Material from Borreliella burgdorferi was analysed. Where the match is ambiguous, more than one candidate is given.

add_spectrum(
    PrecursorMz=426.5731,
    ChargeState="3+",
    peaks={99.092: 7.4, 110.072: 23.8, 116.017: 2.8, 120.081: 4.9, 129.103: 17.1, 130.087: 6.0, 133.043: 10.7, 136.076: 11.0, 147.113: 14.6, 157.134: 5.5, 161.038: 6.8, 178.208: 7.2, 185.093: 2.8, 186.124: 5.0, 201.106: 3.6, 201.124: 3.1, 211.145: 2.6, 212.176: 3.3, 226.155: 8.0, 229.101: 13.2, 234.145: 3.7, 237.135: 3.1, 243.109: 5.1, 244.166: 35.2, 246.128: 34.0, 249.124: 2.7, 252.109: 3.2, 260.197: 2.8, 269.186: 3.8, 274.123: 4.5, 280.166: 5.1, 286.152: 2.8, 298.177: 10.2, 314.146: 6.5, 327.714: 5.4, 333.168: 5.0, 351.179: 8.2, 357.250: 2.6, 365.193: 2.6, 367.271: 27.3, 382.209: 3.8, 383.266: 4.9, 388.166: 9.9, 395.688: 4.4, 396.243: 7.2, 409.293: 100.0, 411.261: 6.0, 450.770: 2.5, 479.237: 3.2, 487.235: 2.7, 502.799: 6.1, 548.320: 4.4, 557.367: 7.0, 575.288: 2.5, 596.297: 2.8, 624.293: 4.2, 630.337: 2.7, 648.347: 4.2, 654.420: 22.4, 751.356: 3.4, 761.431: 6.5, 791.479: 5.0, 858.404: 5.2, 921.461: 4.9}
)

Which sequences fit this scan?
C[Carbamidomethyl]INVHPSLLPK
Conf.: very high, 99%
Close rivals: none

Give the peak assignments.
{"147.113": "y1 +K", "244.166": "y2 +P", "357.250": "y3 +L", "557.367": "y5 +SL", "654.420": "y6 +P", "327.714": "y6(2+)", "791.479": "y7 +H", "396.243": "y7(2+)", "502.799": "y9(2+) +NV", "274.123": "b2 +C[Carbamidomethyl]I", "388.166": "b3 +N", "487.235": "b4 +V", "624.293": "b5 +H", "921.461": "b8 +PSL", "129.103": "y1-H2O", "130.087": "y1-NH3", "226.155": "y2-H2O", "395.688": "b7-H2O(2+)", "133.043": "a1", "246.128": "a2", "596.297": "a5", "280.166": "internal-PSL-H2O", "298.177": "internal-PSL", "351.179": "internal-NVH", "411.261": "internal-PSLL", "110.072": "imm(H)"}